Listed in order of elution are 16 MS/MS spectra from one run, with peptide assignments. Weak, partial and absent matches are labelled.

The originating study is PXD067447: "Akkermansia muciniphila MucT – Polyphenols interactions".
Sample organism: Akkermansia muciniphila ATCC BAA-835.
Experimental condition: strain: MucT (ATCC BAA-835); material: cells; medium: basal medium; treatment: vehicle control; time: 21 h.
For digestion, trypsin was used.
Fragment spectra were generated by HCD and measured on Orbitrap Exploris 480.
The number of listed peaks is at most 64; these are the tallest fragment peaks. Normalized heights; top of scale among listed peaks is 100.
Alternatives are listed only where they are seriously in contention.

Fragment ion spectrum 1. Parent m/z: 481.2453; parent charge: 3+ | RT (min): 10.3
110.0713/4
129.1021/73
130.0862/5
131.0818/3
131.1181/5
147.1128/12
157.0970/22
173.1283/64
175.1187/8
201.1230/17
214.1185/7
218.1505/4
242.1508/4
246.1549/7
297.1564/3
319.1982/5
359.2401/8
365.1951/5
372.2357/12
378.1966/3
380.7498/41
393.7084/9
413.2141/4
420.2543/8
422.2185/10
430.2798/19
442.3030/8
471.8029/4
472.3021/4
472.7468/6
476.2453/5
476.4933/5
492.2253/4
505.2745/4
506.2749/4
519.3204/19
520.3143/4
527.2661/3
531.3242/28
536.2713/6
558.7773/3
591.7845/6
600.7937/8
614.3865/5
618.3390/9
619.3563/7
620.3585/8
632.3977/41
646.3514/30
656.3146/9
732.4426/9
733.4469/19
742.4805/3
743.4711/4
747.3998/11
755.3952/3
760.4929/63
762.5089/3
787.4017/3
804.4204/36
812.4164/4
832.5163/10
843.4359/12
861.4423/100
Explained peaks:
175.12,y1
246.15,y2
618.34,y5
755.40,y6
378.20,y6++
812.42,y7
536.27,y10++
600.79,y11++
242.15,b2
527.27,y10-H2O++
591.78,y11-H2O++
656.31,y12-NH3++
110.07,imm H
Assignment: LQEGTTGHVVC(+71.04)AR
ID confidence: 0.40
Could also be: none found

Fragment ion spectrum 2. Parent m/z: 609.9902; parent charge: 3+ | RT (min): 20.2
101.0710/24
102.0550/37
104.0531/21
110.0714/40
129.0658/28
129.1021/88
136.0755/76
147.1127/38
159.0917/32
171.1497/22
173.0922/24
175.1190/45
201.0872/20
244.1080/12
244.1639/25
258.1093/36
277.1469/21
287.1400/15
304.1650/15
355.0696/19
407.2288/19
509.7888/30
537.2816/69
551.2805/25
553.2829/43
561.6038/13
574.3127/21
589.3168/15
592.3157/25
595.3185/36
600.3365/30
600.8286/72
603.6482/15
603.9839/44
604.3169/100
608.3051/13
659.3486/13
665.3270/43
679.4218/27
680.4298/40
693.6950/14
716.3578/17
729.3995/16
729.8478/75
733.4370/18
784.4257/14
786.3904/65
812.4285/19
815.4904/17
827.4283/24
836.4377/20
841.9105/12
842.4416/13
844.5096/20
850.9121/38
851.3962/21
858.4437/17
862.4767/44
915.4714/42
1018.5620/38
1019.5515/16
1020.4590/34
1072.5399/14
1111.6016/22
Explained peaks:
175.12,y1
553.28,y5
277.15,y5++
716.36,y6
729.85,y13++
786.39,y14++
1111.60,b10
603.65,parent-H2O+++
603.98,parent-NH3+++
102.06,imm E
110.07,imm H
136.08,imm Y
604.32,parent-NH3+++ iso1
Assignment: VRLLLSNGEEYPHSGR at M+1
ID confidence: 0.30
Could also be: none found

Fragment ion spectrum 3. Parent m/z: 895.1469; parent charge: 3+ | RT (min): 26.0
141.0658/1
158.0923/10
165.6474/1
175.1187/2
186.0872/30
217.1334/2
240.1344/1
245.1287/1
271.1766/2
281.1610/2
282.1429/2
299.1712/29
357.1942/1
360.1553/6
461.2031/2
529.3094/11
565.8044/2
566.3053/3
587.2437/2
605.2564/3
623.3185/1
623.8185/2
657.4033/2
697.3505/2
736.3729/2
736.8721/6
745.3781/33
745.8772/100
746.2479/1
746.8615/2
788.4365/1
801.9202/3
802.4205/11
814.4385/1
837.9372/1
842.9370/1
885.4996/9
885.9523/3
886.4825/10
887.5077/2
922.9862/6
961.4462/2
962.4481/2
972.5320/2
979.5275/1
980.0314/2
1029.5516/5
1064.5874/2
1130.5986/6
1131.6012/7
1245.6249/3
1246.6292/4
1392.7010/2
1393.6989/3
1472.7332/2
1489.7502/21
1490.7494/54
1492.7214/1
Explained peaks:
175.12,y1
788.44,y14++
922.99,y17++
979.53,y18++
1064.59,y20++
158.09,y1-NH3
529.31,y5-H2O
657.40,y6-H2O
282.14,b3-H2O
980.03,y18++ iso1
Assignment: ELGPGTGLLPGDQAYEGRPVKSVSVR at M+1
ID confidence: 0.60
Could also be: none found

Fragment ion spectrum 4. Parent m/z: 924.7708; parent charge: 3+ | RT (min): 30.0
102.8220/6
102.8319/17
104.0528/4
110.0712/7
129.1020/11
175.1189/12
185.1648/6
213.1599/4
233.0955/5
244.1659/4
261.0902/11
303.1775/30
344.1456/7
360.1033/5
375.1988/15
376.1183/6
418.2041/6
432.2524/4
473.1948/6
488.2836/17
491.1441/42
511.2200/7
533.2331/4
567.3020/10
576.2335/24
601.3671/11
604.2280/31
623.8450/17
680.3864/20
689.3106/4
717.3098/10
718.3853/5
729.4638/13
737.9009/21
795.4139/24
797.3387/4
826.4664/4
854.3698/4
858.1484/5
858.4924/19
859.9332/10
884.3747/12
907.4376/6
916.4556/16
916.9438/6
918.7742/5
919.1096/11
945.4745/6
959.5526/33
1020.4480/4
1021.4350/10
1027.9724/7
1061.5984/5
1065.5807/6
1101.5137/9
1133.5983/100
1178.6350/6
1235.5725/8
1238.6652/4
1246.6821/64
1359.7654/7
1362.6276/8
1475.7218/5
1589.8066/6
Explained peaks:
175.12,y1
303.18,y2
418.20,y3
533.23,y4
797.34,y6
884.37,y7
1021.44,y8
511.22,y8++
1235.57,y10
1027.97,y18++
213.16,b2
185.16,a2
918.77,parent-H2O+++
104.05,imm M
110.07,imm H
919.11,parent-H2O+++ iso1
Assignment: VLDDKFGVEKGMMSTIHSYTN(+0.98)DQR
ID confidence: 0.90
Could also be: none found
Monoisotopic mass: 2771.2895 Da
Share of listed intensity explained: 17%
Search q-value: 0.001
Organism: Akkermansia muciniphila

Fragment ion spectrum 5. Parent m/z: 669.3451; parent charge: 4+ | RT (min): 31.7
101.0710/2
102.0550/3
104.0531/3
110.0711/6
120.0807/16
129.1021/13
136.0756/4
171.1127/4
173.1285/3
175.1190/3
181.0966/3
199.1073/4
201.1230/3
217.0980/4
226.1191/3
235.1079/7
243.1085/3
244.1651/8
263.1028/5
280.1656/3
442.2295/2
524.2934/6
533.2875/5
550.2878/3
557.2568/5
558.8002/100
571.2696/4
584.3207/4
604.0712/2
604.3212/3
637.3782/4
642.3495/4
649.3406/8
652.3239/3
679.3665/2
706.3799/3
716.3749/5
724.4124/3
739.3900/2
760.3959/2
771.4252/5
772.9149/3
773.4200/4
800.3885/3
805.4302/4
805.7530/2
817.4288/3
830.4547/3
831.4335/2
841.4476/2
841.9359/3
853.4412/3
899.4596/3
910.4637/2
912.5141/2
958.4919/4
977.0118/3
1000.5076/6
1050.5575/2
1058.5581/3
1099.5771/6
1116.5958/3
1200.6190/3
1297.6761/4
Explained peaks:
244.17,y2
853.44,y7
910.46,y15++
524.29,b5
637.38,b6
724.41,b7
129.10,y1-H2O
120.08,b2-NH3++
102.06,imm E
104.05,imm M
110.07,imm H
136.08,imm Y
Assignment: VRNPGLSMDC(+71.04)ADHLKIYAEFVPK
ID confidence: 0.30
Could also be: none found

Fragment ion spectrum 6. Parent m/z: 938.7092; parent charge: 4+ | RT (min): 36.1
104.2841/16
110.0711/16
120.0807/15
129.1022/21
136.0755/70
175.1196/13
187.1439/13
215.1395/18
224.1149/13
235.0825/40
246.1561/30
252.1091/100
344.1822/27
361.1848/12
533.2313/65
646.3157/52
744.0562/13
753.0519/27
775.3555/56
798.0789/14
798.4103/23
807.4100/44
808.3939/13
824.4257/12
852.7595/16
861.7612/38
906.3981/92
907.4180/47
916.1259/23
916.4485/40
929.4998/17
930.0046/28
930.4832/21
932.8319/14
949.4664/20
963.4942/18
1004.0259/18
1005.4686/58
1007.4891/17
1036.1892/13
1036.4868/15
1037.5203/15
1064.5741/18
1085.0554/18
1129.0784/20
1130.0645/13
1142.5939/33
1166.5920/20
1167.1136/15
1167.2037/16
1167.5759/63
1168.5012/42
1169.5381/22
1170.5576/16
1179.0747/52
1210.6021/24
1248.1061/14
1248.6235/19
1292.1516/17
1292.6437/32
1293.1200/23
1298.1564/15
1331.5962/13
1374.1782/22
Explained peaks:
175.12,y1
246.16,y2
361.18,y3
533.23,y5
646.32,y6
775.36,y7
906.40,y8
1005.47,y9
1331.60,y11
252.11,b2
963.49,b17++
1129.08,b20++
753.05,b20+++
1210.60,b21++
807.41,b21+++
1292.15,b22++
861.76,b22+++
916.13,b23+++
235.08,b2-NH3
224.11,a2
110.07,imm H
120.08,imm F
136.08,imm Y
1292.64,b22++ iso1
Assignment: NHPGLVHILHVGRHDQDSPFYYYVMELGDDAR at M+1
ID confidence: 0.90
Could also be: none found
Monoisotopic mass: 3749.7797 Da
Share of listed intensity explained: 51%
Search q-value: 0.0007
Organism: Akkermansia muciniphila

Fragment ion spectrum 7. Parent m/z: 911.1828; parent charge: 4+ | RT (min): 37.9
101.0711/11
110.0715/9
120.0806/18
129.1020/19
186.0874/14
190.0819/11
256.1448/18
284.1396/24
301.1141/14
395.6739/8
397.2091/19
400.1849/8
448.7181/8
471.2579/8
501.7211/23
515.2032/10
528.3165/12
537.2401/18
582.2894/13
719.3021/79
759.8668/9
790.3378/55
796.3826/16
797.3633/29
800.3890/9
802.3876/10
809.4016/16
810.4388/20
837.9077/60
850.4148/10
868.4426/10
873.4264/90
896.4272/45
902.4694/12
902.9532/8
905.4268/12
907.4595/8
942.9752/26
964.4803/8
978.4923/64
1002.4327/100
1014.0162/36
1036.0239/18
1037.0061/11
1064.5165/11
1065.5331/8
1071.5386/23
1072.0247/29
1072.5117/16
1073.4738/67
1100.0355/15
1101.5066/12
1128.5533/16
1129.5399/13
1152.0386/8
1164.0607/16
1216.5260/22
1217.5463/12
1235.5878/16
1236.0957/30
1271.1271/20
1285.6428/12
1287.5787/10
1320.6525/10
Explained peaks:
719.30,y6
1002.43,y8
501.72,y8++
1101.51,y9
1216.53,y10
797.36,b7
896.43,b8
448.72,b8++
759.87,b13++
809.40,b14++
837.91,b15++
873.43,b16++
978.49,b18++
1014.02,b19++
1071.54,b20++
1100.04,b21++
1164.06,b22++
1271.13,b24++
1320.65,b25++
129.10,y1-H2O
800.39,b14-H2O++
186.09,internal-GQ
256.14,internal-PW-CO
284.14,internal-PW
301.11,internal-DGQ
397.21,internal-PLAD
400.18,internal-DGQV
582.29,internal-PLADGQ
101.07,imm Q
110.07,imm H
120.08,imm F
Assignment: RDGYGTFVPC(+71.04)LHTVGAPLADGQVDVPWPCNEEK
ID confidence: 0.35
Could also be: none found

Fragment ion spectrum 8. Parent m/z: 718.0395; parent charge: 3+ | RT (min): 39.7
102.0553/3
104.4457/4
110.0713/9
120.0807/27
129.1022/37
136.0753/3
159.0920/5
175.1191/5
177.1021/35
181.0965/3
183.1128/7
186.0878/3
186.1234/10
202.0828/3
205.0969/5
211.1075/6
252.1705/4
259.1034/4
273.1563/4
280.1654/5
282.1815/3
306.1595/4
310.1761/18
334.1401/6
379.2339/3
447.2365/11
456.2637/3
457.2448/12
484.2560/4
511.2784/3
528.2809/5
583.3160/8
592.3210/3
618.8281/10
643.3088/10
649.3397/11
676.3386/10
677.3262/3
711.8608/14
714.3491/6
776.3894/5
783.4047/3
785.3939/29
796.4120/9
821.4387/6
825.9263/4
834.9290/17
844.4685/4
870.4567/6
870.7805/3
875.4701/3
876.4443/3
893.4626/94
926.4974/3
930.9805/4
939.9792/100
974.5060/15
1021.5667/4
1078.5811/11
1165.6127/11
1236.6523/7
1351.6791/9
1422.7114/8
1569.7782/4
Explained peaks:
175.12,y1
592.32,y6
649.34,y7
796.41,y8
893.46,y9
447.24,y9++
1021.57,y10
511.28,y10++
1078.58,y11
1165.61,y12
1236.65,y13
618.83,y13++
1351.68,y14
676.34,y14++
1422.71,y15
711.86,y15++
1569.78,y16
785.39,y16++
834.93,y17++
974.51,y20++
205.10,b2
484.26,b5
876.44,y9-NH3
776.39,y16-H2O++
825.93,y17-H2O++
177.10,a2
456.26,a5
181.10,internal-PT(-18.01)
183.11,internal-T(-18.01)V
186.12,internal-GK
273.16,internal-SGK
280.17,internal-PT(-18.01)V
282.18,internal-T(-18.01)VV
334.14,internal-FAD
379.23,internal-PT(-18.01)VV
120.08,imm F
Assignment: GFPT(-18.01)VVFADASGKPFGGFVGGR
ID confidence: 0.80
Could also be: none found

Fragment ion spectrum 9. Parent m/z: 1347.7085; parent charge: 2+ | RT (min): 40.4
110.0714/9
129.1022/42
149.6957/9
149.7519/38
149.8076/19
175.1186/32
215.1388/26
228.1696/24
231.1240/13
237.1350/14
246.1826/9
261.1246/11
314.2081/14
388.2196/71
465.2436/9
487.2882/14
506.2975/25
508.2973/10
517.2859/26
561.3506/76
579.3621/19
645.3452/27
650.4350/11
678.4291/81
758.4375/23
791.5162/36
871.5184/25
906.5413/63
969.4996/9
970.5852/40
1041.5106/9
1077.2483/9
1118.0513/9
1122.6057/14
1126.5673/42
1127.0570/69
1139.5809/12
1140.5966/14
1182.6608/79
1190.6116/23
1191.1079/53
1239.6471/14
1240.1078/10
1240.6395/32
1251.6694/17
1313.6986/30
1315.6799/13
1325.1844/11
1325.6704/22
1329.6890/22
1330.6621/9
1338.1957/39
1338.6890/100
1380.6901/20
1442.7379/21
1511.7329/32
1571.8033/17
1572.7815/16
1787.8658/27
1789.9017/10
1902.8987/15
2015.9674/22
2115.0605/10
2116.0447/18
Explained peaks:
175.12,y1
517.29,y4
645.35,y5
758.44,y6
871.52,y7
970.59,y8
1182.66,y10
1313.70,y11
1442.74,y12
1571.80,y13
1787.87,y15
1902.90,y16
2015.97,y17
2115.06,y18
1126.57,y19++
1190.61,y20++
215.14,b2
314.21,b3
579.36,b5
678.43,b6
791.52,b7
906.54,b8
1122.61,b10
1251.67,b11
1380.69,b12
1511.73,b13
1118.05,y19-NH3++
561.35,b5-H2O
650.44,a6
1338.20,parent-H2O++
1338.69,parent-NH3++
228.17,internal-VK
237.14,internal-HV
465.24,internal-HVLD
110.07,imm H
1191.11,y20++ iso1
Assignment: TLVKHVLDSEEEMPDVLIQGWVR at M+1
ID confidence: 0.99
Could also be: none found
Monoisotopic mass: 2692.3894 Da
Share of listed intensity explained: 67%
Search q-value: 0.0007
Organism: Akkermansia muciniphila

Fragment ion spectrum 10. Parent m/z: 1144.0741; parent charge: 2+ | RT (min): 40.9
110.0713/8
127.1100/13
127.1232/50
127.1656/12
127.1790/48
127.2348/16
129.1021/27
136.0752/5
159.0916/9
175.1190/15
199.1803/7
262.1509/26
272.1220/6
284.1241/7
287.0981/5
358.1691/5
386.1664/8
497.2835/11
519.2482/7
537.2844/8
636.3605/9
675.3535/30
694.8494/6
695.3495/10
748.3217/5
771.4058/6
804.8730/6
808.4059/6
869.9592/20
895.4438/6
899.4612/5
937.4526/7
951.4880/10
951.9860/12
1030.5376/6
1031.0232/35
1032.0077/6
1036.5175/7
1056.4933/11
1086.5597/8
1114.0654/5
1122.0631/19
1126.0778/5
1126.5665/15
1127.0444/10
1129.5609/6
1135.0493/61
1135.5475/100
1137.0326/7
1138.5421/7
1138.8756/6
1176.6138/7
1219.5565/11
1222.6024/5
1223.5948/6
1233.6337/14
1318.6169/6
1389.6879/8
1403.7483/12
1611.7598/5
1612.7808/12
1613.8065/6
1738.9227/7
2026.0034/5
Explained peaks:
175.12,y1
895.44,y7
1176.61,y10
1233.63,y11
1403.75,y13
1738.92,y16
869.96,y16++
951.49,y17++
1086.56,y20++
287.10,b3
386.17,b4
358.17,a4
1135.55,parent-NH3++
110.07,imm H
136.08,imm Y
951.99,y17++ iso1
Assignment: N(+0.98)GNVYPTHGLGPIAQYMNLAR
ID confidence: 0.85
Could also be: none found
Monoisotopic mass: 2286.1215 Da
Share of listed intensity explained: 29%
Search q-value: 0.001
Organism: Akkermansia muciniphila

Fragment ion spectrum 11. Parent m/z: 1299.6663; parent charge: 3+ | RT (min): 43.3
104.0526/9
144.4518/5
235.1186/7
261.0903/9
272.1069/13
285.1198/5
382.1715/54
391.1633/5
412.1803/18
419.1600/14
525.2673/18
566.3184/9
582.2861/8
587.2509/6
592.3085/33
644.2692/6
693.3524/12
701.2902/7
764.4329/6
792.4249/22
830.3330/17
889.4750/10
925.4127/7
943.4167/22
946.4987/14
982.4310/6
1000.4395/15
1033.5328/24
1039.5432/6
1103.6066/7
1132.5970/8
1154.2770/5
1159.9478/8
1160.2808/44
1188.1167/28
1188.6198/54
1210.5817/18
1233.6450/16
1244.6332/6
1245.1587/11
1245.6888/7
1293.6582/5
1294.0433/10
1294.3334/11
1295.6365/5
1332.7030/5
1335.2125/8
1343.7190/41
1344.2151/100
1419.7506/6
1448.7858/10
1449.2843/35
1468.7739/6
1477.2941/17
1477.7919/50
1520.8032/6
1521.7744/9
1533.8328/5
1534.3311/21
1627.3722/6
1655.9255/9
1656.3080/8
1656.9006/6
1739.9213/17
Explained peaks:
285.12,y2
382.17,y3
592.31,y5
693.35,y6
792.42,y7
889.48,y8
946.50,y9
1033.53,y10
1132.60,y11
1233.65,y12
1332.70,y13
1419.75,y14
1520.80,y15
1039.54,y19++
1188.12,y22++
1343.72,y25++
1448.79,y27++
1477.29,y28++
1533.83,y29++
419.16,b4
587.25,b6
644.27,b7
701.29,b8
830.33,b9
943.42,b10
1000.44,b11
1210.58,b13
1521.77,b16
1188.62,b23++
1335.21,y25-NH3++
1468.77,y28-NH3++
272.11,b3-H2O
925.41,b10-H2O
982.43,b11-H2O
391.16,a4
1293.66,parent-NH3+++
235.12,internal-PH
261.09,internal-ME
412.18,internal-PAGGE
525.27,internal-PAGGEL
104.05,imm M
1344.22,y25++ iso1
1449.28,y27++ iso1
1477.79,y28++ iso1
1534.33,y29++ iso1
Assignment: ASMEPAGGELGPIPTLPSINWEKTSVTVSGPVTPLPHE at M+1
ID confidence: 0.65
Could also be: ASMEPAGGELGPIPTLPSIN(+0.98)WEKTSVTVSGPVTPLPHE (prob. 0.35)
The extra dalton could be deamidation or an isotope peak.
Organism: Akkermansia muciniphila

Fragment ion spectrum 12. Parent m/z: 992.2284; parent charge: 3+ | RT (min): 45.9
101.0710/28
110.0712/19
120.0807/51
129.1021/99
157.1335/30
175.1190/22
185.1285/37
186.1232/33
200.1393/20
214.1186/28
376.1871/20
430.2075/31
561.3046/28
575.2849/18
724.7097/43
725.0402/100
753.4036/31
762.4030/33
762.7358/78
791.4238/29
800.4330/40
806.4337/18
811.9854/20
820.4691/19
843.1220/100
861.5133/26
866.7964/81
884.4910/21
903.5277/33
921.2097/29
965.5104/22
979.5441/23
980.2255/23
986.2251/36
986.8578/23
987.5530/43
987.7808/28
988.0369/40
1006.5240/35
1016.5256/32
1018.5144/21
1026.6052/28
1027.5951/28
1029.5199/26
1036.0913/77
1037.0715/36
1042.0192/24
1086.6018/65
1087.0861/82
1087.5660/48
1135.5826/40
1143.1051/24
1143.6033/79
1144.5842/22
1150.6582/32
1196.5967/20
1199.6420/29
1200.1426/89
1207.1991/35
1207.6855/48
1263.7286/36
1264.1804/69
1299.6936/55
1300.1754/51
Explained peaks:
811.99,y15++
861.51,y16++
987.55,y18++
1036.09,y19++
1086.60,y20++
1150.66,y21++
1207.20,y22++
1263.73,y23++
214.12,b2
561.30,b5
903.53,b8
129.10,y1-H2O
200.14,y2-H2O
430.21,b4-H2O
186.12,a2
986.23,parent-NH3+++
101.07,imm Q
110.07,imm H
120.08,imm F
Assignment: NVSFILKTPHDVPQDILSRLAILANAK at M+1
ID confidence: 0.90
Could also be: none found
Monoisotopic mass: 2972.6811 Da
Share of listed intensity explained: 29%
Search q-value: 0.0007
Organism: Akkermansia muciniphila

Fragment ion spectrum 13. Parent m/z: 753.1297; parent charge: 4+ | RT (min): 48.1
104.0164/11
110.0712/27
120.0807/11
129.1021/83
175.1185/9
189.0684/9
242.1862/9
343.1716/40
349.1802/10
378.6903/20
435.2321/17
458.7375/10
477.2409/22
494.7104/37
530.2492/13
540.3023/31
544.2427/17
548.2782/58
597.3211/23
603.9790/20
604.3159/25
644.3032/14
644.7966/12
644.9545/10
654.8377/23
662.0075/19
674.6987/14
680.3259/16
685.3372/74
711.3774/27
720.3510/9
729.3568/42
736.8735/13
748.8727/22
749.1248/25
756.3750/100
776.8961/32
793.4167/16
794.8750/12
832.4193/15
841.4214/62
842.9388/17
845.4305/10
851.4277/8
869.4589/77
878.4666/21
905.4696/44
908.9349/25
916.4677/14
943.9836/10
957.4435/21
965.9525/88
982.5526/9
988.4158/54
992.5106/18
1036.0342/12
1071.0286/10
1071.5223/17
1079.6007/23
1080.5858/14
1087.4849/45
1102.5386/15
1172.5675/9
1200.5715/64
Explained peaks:
175.12,y1
349.18,y3
477.24,y4
548.28,y5
685.34,y6
343.17,y6++
756.38,y7
378.69,y7++
869.46,y8
435.23,y8++
982.55,y9
1079.60,y10
540.30,y10++
597.32,y11++
654.84,y12++
711.38,y13++
776.90,y14++
841.42,y15++
905.47,y16++
603.98,y16+++
674.70,y18+++
988.42,b8
494.71,b8++
1087.48,b9
544.24,b9++
1200.57,b10
729.36,b12++
794.88,b13++
530.25,b13+++
851.43,b14++
908.93,b15++
965.95,b16++
644.30,b16+++
1071.03,b18++
832.42,y15-H2O++
720.35,b12-H2O++
957.44,b16-NH3++
1172.57,a10
748.87,parent-NH3++++
242.19,internal-LK
110.07,imm H
604.32,y16+++ iso1
749.12,parent-NH3++++ iso1
1071.52,b18++ iso1
Assignment: C(+71.04)DENRLADVLKEMLDNPLLAHAQSSR
ID confidence: 0.65
Could also be: none found

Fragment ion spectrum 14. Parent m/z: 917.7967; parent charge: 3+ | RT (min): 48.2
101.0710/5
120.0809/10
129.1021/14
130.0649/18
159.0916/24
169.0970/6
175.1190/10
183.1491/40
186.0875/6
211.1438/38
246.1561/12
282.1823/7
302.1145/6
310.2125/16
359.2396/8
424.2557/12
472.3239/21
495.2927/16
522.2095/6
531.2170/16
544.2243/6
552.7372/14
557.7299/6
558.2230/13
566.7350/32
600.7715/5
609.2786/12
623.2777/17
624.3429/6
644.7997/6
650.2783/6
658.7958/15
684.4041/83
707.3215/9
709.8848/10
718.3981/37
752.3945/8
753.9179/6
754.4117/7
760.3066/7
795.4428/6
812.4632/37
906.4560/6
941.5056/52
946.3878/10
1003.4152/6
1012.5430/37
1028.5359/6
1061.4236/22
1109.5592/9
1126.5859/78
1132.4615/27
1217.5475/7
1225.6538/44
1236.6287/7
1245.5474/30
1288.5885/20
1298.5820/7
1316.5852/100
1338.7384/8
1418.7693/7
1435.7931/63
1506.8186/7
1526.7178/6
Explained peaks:
175.12,y1
246.16,y2
359.24,y3
472.32,y4
684.40,y6
812.46,y7
941.51,y8
1012.54,y9
1126.59,y10
1225.65,y11
1338.74,y12
1435.79,y13
718.40,y13++
1506.82,y14
753.92,y14++
1061.42,b7
531.22,b7++
1132.46,b8
566.74,b8++
1245.55,b9
623.28,b9++
1316.59,b10
658.80,b10++
707.32,b11++
1526.72,b12
795.44,y7-NH3
1109.56,y10-NH3
1418.77,y13-NH3
709.88,y13-NH3++
522.21,b7-H2O++
557.73,b8-H2O++
558.22,b8-NH3++
1298.58,b10-H2O
650.28,b10-NH3++
1217.55,a9
1288.59,a10
169.10,internal-AP
183.15,internal-PI-CO
186.09,internal-NA
211.14,internal-PI
282.18,internal-LAP
302.11,internal-WD
310.21,internal-PIV
424.26,internal-PIVN
495.29,internal-PIVNA
101.07,imm Q
159.09,imm W
Assignment: EC(+71.04)RNWWDALAPIVNAEQPDLIAR
ID confidence: 0.70
Could also be: none found

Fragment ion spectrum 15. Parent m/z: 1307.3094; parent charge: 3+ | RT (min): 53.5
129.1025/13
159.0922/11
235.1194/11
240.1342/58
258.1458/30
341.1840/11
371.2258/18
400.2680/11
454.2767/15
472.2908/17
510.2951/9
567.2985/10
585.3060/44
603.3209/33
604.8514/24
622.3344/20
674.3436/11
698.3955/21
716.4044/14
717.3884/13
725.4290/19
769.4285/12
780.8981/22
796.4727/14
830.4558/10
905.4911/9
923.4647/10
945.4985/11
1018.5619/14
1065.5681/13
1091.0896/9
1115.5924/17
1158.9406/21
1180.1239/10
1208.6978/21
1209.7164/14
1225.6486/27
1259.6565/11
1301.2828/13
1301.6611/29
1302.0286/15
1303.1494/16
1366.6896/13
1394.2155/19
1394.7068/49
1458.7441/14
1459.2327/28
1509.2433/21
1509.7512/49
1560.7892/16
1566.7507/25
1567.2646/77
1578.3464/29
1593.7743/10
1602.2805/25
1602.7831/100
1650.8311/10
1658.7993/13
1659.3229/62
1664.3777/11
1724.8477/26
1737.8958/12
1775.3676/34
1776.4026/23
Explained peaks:
400.27,y3
725.43,y6
796.47,y7
1259.66,y10
1560.79,y13
780.90,y13++
1115.59,y18++
1180.12,y19++
1301.66,y21++
1394.71,y23++
1459.23,y24++
1509.75,y25++
1567.26,y26++
1602.78,y27++
1659.32,y28++
1724.85,y29++
1775.37,y30++
258.15,b3
371.23,b4
603.32,b6
716.40,b7
129.10,y1-H2O
1593.77,y27-H2O++
240.13,b3-H2O
454.28,b5-H2O
585.31,b6-H2O
698.40,b7-H2O
769.43,b8-H2O
1301.28,parent-H2O+++
159.09,imm W
Assignment: GSLLTMLADTEGENEEVWRN(+0.98)LPGFNWYAPVERPK
ID confidence: 0.70
Could also be: GSLLTMLADTEGEN(+0.98)EEVWRNLPGFNWYAPVERPK (prob. 0.05)
The peaks do not settle the modification site.

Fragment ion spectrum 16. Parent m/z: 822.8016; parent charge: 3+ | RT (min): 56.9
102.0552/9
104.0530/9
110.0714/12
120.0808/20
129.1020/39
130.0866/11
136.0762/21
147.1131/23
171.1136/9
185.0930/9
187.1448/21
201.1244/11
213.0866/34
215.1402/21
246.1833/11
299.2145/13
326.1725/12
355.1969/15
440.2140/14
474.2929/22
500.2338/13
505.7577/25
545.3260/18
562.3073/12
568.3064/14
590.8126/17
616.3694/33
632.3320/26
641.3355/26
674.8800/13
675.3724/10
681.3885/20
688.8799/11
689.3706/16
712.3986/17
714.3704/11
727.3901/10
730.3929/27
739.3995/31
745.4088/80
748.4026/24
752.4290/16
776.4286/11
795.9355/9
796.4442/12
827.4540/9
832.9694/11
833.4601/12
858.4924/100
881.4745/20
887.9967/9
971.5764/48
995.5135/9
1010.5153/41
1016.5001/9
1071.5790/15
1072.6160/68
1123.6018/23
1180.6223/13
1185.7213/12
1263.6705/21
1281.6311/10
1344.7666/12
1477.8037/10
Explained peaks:
147.11,y1
246.18,y2
474.29,y4
545.33,y5
616.37,y6
745.41,y7
858.49,y8
971.58,y9
1072.62,y10
1185.72,y11
213.09,b2
326.17,b3
440.21,b4
568.31,b5
681.39,b6
752.43,b7
881.47,b8
1010.52,b9
505.76,b9++
1123.60,b10
562.31,b10++
1180.62,b11
590.81,b11++
641.34,b12++
748.40,b14++
129.10,y1-H2O
130.09,y1-NH3
727.39,y7-H2O
1263.67,b12-H2O
632.33,b12-H2O++
688.88,b13-H2O++
689.37,b13-NH3++
1477.80,b14-H2O
739.40,b14-H2O++
795.94,b15-H2O++
796.44,b15-NH3++
185.09,a2
171.11,internal-LG
187.14,internal-TL-CO
215.14,internal-TL
102.06,imm E
Assignment: (+26.02)-ADINKIAEELGTLTILEAADLVK
ID confidence: 0.75
Could also be: none found